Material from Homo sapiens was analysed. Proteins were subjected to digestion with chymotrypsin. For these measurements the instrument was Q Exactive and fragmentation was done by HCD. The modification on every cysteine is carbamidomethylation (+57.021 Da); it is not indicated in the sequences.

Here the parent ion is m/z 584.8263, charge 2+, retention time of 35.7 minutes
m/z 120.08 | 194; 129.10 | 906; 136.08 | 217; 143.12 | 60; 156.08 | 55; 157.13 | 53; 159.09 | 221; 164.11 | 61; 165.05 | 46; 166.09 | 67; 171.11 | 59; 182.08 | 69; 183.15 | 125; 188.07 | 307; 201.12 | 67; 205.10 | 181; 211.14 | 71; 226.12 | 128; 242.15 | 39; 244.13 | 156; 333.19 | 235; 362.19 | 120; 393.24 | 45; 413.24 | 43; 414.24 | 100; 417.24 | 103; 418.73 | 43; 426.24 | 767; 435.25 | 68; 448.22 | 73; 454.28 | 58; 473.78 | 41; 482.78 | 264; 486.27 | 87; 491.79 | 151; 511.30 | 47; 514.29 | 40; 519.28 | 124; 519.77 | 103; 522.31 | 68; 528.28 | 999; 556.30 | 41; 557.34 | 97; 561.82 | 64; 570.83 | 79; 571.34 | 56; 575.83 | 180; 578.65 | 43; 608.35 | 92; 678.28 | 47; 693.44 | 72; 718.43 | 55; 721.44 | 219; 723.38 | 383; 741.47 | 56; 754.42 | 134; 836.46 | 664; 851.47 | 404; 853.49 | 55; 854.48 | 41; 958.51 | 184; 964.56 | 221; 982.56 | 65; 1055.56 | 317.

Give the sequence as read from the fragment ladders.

The precursor is at m/z 584.8263, its charge is 2+, and its neutral mass is 1167.638 Da.

y-ion ladder, read starting at the C-terminus, from H2O plus a proton (19.018):
y1 205.10: +186.08 = W
y2 333.19: +128.09 = K
y3 448.22: +115.03 = D
y(n) 958.51: +510.29 = a gap that this step does not resolve
y(n) 1055.56: +97.05 = P
From the final y ion to the whole peptide (MH+): 113.09 = L/I

Series: b; read from: N-terminus; start: a proton (1.007):
b2 211.14: +210.13 = a gap consistent with L/I + P
b4 454.28: +243.14 = a gap consistent with D + K, or R + S
b5 511.30: +57.02 = G
b6 608.35: +97.05 = P
b7 721.44: +113.09 = L/I
b8 836.46: +115.02 = D
b9 964.56: +128.10 = K
MH+ less water exceeds the last b ion by 186.07, corresponding to W

Putting the steps together: LP<243.14>GPLDKW. This is not a full sequence. Each L may be isoleucine.

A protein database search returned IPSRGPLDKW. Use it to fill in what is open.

- SR: calculated 243.133, observed 243.14
Its calculated mass is 1167.640 Da, and the precursor gives 1167.638.

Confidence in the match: 0.99
Ions assigned: W immonium = 159.09; a2 = 183.15; y1 = 205.10; b2 = 211.14; internal-DK = 244.13; y2 = 333.19; b8++ = 418.73; y3 = 448.22; b4 = 454.28; b9-H2O++ = 473.78; b9++ = 482.78; b5 = 511.30; y9-H2O++ = 519.28; y9-NH3++ = 519.77; y9++ = 528.28; prec-H2O++ = 575.83; b6 = 608.35; a7 = 693.44; b7 = 721.44; b8 = 836.46; y8 = 958.51; b9 = 964.56; y9 = 1055.56